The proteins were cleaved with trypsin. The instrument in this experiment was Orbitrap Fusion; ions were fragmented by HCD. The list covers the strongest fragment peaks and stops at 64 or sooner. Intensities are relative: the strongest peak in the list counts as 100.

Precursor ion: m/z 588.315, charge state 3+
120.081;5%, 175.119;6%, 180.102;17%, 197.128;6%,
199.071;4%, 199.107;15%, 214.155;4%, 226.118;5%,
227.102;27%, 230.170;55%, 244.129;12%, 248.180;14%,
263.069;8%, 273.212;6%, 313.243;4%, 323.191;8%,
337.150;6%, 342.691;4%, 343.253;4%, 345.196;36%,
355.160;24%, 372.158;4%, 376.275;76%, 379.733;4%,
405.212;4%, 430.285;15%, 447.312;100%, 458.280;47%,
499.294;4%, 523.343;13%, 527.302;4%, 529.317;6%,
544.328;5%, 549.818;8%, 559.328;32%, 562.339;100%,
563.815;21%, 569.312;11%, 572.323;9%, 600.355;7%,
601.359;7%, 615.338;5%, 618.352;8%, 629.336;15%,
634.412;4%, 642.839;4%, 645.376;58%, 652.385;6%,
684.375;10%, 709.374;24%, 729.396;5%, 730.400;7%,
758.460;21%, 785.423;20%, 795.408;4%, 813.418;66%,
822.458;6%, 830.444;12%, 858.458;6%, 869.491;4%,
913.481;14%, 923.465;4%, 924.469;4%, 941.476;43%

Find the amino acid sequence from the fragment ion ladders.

The precursor at m/z 588.315, charge 3+, has a neutral mass of 1761.923 Da.

y series, read from the C-terminus, beginning at water plus a proton (19.018):
y1 376.275: +357.257 = K(+229.16)
y2 447.312: +71.037 = A
y3 562.339: +115.027 = D
y4 709.374: +147.035 = M(+15.99)
y5 822.458: +113.084 = L/I
Subtract the last y ion from the whole peptide (MH+): 940.47 = residues not identified by this step

Start at 1.007 (a proton) and follow the b series from the N-terminus:
b1 345.196: +344.189 = D with the terminal +229.16
b2 458.280: +113.084 = L/I
b4 684.375: +226.095 = a gap (could be E + P, in either order)
b5 813.418: +129.043 = E
b6 941.476: +128.058 = Q

Result: (+229.16)-DL[gap 226.095]EQLM(+15.99)DAK(+229.16), incomplete where a mass is shown. Leu and Ile weigh the same, so both are written L.

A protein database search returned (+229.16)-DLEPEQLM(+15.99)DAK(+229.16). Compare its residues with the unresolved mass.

EP weighs 226.095, for the gap of 226.095.
Whole peptide: calculated 1761.922 Da, measured 1761.923.

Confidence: confident
Interpreted peaks: y1 376.275, y2 447.312, y3 562.339, y4 709.374, y5 822.458, b1 345.196, b2 458.280, b4 684.375, b5 813.418, b6 941.476, y3-H2O 544.328, y4-CH4SO 645.376, y5-CH4SO 758.460, b3-H2O 569.312, b5-H2O 795.408, b6-H2O 923.465, a2 430.285, a3 559.328, a5 785.423, a6 913.481, int. EP-CO 199.107, int. EP 227.102, int. M(+15.99)D 263.069, int. PEQ-H2O 337.150, int. PEQ 355.160, whole tag 230.170, b6-H2O isotope 924.469